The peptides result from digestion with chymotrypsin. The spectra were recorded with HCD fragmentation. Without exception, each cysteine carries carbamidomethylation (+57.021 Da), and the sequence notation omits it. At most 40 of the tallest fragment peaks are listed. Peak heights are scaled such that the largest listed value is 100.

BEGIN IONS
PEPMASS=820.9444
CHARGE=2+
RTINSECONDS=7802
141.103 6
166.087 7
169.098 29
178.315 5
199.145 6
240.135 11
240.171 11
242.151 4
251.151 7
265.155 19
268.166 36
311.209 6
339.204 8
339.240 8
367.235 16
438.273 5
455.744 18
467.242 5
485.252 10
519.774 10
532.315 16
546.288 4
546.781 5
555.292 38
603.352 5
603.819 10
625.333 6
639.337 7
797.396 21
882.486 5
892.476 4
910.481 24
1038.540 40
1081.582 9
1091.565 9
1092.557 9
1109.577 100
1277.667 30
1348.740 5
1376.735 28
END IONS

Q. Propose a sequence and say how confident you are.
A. HLSFPTNIQAPAVVF - 0.99

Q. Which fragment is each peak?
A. 166.09 y1, 265.16 y2, 532.32 y5, 603.35 y6, 251.15 b2, 485.25 b4, 797.40 b7, 910.48 b8, 455.74 b8 2+, 1038.54 b9, 519.77 b9 2+, 1109.58 b10, 555.29 b10 2+, 603.82 b11 2+, 1277.67 b12, 639.34 b12 2+, 1376.74 b13, 467.24 b4-H2O, 892.48 b8-H2O, 1091.57 b10-H2O, 1092.56 b10-NH3, 546.29 b10-H2O 2+, 546.78 b10-NH3 2+, 882.49 a8, 1081.58 a10, 1348.74 a13, 141.10 internal-AP-CO, 169.10 internal-AP, 199.15 internal-VV, 240.14 internal-APA, 242.15 internal-IQ, 268.17 internal-PAV, 339.20 internal-APAV, 367.24 internal-PAVV, 625.33 internal-PTNIQA

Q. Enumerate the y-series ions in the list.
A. y1, y2, y5 and y6.

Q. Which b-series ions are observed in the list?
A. b2, b4, b7, b8, b9, b10, b11, b12 and b13.

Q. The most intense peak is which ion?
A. The peak at m/z 1109.577 belongs to b10, i.e. the first 10 residues (HLSFPTNIQA), charge 1+.